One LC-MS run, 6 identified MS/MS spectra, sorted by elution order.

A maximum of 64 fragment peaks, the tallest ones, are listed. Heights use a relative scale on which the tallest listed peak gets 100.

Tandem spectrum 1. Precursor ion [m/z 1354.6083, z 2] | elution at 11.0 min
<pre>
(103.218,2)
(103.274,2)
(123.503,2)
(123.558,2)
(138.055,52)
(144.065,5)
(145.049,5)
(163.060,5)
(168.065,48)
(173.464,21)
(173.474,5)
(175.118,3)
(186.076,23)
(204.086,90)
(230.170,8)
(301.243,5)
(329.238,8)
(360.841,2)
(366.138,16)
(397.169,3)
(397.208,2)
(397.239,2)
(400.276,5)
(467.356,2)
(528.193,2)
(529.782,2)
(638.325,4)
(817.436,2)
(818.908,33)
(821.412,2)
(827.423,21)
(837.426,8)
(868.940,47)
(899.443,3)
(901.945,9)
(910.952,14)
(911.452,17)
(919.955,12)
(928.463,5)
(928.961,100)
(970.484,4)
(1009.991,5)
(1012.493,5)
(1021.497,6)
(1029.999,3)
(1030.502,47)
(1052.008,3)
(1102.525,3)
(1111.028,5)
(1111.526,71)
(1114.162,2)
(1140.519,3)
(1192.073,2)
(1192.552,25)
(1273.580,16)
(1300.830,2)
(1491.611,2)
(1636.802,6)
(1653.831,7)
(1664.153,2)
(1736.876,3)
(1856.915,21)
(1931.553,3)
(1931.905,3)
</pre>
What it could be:
1. [TMT6plex]-VAN[Glycan:HexNAc2Hex4]SSEQAGSYVGR (90%)
Fragment annotation: 928.961 is Y1^2, 204.086 is ox HexNAc, 1111.526 is Y3^2, 138.055 is ox HexNAc fragment, 168.065 is ox HexNAc-2H2O, 1030.502 is Y2^2, 1192.552 is Y4^2, 186.076 is ox HexNAc-H2O, 1856.915 is Y1, 827.423 is Y0^2, 366.138 is ox HexHexNAc, 1273.580 is Y5^2, 837.426 is y8, 329.238 is b1, 230.170 is cleaved tag, 1653.831 is Y0, 301.243 is a1, 928.463 is b7-17, 144.065 is ox HexNAc fragment, 400.276 is b2, 638.325 is y6, 1140.519 is y11, 175.118 is y1, 528.193 is ox Hex2HexNAc, 817.436 is b6

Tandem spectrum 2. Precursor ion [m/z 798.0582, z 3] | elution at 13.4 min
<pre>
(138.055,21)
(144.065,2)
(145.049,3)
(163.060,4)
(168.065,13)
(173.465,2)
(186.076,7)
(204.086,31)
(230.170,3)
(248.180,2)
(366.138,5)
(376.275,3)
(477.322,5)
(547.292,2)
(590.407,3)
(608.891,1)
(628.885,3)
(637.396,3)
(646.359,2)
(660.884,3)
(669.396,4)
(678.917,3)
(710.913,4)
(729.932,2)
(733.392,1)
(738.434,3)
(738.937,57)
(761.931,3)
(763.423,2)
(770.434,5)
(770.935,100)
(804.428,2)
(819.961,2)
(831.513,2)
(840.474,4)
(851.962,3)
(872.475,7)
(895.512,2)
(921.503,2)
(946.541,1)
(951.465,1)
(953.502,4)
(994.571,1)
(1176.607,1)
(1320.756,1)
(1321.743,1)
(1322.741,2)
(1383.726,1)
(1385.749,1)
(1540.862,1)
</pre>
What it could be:
1. [TMT6plex]-N[Glycan:HexNAc2Hex4]VSAM[Oxidation]ITK[TMT6plex] (90%)
Fragment annotation: 770.935 is Y1^2, 204.086 is ox HexNAc, 138.055 is ox HexNAc fragment, 168.065 is ox HexNAc-2H2O, 872.475 is Y2^2, 186.076 is ox HexNAc-H2O, 366.138 is ox HexHexNAc, 477.322 is y2, 669.396 is Y0^2, 953.502 is Y3^2, 230.170 is cleaved tag, 376.275 is y1, 590.407 is y3, 144.065 is ox HexNAc fragment, 895.512 is y6, 831.513 is y6-64, 1540.862 is Y1, 994.571 is y7

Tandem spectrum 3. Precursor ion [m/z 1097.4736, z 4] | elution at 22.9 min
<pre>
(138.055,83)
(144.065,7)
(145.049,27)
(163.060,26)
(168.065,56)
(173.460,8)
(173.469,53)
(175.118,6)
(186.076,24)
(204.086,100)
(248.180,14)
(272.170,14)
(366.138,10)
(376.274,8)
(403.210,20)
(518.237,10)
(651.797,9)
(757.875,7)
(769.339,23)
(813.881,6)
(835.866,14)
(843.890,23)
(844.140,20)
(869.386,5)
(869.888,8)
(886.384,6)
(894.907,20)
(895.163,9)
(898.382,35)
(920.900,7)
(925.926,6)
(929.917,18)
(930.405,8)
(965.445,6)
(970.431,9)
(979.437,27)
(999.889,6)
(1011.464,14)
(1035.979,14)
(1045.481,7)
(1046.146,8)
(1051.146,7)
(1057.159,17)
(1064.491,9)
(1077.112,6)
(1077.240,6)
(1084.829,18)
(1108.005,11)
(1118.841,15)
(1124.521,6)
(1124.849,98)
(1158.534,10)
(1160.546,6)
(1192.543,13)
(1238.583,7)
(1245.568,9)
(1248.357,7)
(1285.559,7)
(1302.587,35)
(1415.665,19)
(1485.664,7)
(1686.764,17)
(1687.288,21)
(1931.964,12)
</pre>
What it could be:
1. [TMT6plex]-YRNEAASGC[Carbamidomethyl]N[Glycan:HexNAc2Hex5]DTSVLGSFIENHDMPR with an M+1 precursor (90%)
Fragment annotation: 204.086 is ox HexNAc, 1124.849 is Y1^3, 138.055 is ox HexNAc fragment, 168.065 is ox HexNAc-2H2O, 1302.587 is y11, 898.382 is y7, 186.076 is ox HexNAc-H2O, 843.890 is Y1^4, 769.339 is y6, 403.210 is y3, 844.140 is Y1^4+i, 1415.665 is y12, 1686.764 is Y1^2, 1057.159 is Y0^3, 1011.464 is y8, 272.170 is y2, 1192.543 is b20-17^2, 366.138 is ox HexHexNAc, 518.237 is y4, 1158.534 is y9, 1245.568 is y10, 651.797 is y11^2, 869.888 is b14-17^2+i, 1238.583 is b9, 1285.559 is y11-17, 144.065 is ox HexNAc fragment, 757.875 is y13^2, 175.118 is y1, 925.926 is b15-17^2, 869.386 is b14-17^2

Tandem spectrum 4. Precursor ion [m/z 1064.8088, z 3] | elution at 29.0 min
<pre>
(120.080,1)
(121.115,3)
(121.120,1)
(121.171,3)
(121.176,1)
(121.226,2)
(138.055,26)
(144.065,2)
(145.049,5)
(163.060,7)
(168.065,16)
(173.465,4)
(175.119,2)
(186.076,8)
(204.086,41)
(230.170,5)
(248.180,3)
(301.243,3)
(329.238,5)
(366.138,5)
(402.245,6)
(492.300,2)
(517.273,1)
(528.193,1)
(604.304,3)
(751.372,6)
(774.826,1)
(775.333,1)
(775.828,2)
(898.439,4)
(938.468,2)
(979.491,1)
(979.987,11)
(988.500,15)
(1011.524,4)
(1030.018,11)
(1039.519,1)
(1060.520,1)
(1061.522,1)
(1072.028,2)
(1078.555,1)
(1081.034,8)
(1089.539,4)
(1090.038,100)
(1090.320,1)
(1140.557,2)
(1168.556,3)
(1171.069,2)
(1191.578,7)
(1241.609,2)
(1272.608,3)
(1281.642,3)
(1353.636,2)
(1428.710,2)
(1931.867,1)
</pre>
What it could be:
1. [TMT6plex]-VYN[Glycan:HexNAc2Hex5]ETELFFSDNLR (90%)
Fragment annotation: 1090.038 is Y1^2, 204.086 is ox HexNAc, 138.055 is ox HexNAc fragment, 168.065 is ox HexNAc-2H2O, 988.500 is Y0^2, 186.076 is ox HexNAc-H2O, 1191.578 is Y2^2, 402.245 is y3, 751.372 is y6, 230.170 is cleaved tag, 366.138 is ox HexHexNAc, 329.238 is b1, 898.439 is y7, 1011.524 is y8, 604.304 is y5, 1272.608 is Y3^2, 301.243 is a1, 175.119 is y1, 144.065 is ox HexNAc fragment, 1241.609 is y10, 492.300 is b2, 1353.636 is y11-17, 1140.557 is y9, 120.080 is imm. F, 528.193 is ox Hex2HexNAc, 1078.555 is b7, 517.273 is y4

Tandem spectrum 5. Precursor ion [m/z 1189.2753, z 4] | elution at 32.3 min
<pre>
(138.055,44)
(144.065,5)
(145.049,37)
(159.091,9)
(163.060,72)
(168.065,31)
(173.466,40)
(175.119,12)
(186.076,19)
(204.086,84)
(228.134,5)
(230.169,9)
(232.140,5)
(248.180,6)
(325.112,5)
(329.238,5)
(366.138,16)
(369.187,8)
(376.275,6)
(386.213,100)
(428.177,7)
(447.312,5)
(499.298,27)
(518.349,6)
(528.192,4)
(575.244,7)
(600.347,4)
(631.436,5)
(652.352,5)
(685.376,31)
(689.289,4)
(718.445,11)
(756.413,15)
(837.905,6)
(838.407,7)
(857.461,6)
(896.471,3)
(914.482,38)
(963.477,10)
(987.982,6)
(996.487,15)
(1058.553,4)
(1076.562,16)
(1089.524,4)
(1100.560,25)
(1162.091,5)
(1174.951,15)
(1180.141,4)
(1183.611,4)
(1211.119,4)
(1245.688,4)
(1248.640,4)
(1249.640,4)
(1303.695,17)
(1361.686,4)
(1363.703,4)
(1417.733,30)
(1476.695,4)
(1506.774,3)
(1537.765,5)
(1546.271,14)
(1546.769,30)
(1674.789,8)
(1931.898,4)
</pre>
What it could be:
1. [TMT6plex]-VN[Glycan:HexNAc2Hex9]ETSINLNPTDNFWGTAWIPNR with an M+1 precursor (90%)
Fragment annotation: 386.213 is y3, 204.086 is ox HexNAc, 138.055 is ox HexNAc fragment, 914.482 is y8, 168.065 is ox HexNAc-2H2O, 685.376 is y5, 1546.769 is Y1^2+i, 499.298 is y4, 1100.560 is y9, 186.076 is ox HexNAc-H2O, 366.138 is ox HexHexNAc, 756.413 is y6, 1546.271 is Y1^2, 175.119 is y1, 963.477 is Y0^3, 230.169 is cleaved tag, 159.091 is imm. W, 1674.789 is y14, 369.187 is y3-17, 575.244 is int(PTDNF), 838.407 is y14^2+i, 428.177 is int(NPTD), 837.905 is y14^2, 857.461 is y7, 329.238 is b1, 144.065 is ox HexNAc fragment, 228.134 is int(IN), 528.192 is ox Hex2HexNAc, 1476.695 is y12, 896.471 is y8-18

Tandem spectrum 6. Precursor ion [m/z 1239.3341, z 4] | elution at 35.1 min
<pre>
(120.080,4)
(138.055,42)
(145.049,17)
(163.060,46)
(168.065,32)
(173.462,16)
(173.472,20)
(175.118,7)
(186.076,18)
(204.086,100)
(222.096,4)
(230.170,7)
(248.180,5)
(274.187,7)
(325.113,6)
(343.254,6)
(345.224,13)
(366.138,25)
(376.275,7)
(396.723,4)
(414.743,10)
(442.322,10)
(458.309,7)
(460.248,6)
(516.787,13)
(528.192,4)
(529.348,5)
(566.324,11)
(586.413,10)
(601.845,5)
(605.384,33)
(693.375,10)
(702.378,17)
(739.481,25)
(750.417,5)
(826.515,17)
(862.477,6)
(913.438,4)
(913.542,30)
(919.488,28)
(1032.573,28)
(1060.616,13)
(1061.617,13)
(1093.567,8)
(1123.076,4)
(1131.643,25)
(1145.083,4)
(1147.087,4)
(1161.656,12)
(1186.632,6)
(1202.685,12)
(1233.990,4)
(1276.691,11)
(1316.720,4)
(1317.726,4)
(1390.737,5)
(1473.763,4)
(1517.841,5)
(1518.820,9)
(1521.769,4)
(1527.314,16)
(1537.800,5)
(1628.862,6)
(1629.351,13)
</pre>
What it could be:
1. [TMT6plex]-IVYPC[Carbamidomethyl]GLVANSIFNDTFSSPLALAVR plus an N-glycan near 1899 Da; its composition is open, taking the precursor as the M+2 isotope peak (90%)
Fragment annotation: 204.086 is ox HexNAc, 138.055 is ox HexNAc fragment, 605.384 is b3, 168.065 is ox HexNAc-2H2O, 913.542 is y9, 1032.573 is b7, 919.488 is b6, 739.481 is y7, 1131.643 is b8, 366.138 is ox HexHexNAc, 186.076 is ox HexNAc-H2O, 826.515 is y8, 1527.314 is Y0^2, 1061.617 is y10+i, 345.224 is y3, 1629.351 is Y1^2+i, 1060.616 is y10, 1161.656 is y11, 1202.685 is b9, 1276.691 is y12, 442.322 is b2, 175.118 is y1, 458.309 is y4, 274.187 is y2, 230.170 is cleaved tag, 343.254 is b1, 862.477 is b5, 1628.862 is Y1^2, 529.348 is y5, 1537.800 is y14, 1390.737 is y13, 528.192 is ox Hex2HexNAc, 120.080 is imm. F, 1317.726 is b10+i, 1316.720 is b10

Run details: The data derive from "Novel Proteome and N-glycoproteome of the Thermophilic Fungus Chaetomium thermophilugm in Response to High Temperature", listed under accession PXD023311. The biological source of the sample is Thermochaetoides thermophila. The sample: strain: CGMCC 3.17990; material: mycelium; medium: CCM medium; time: 3 days growth; temperature: 30, 50 and 55 °C mixed in one TMT set; fraction: 13. Proteolysis: trypsin. Measured on Q Exactive Plus (HCD).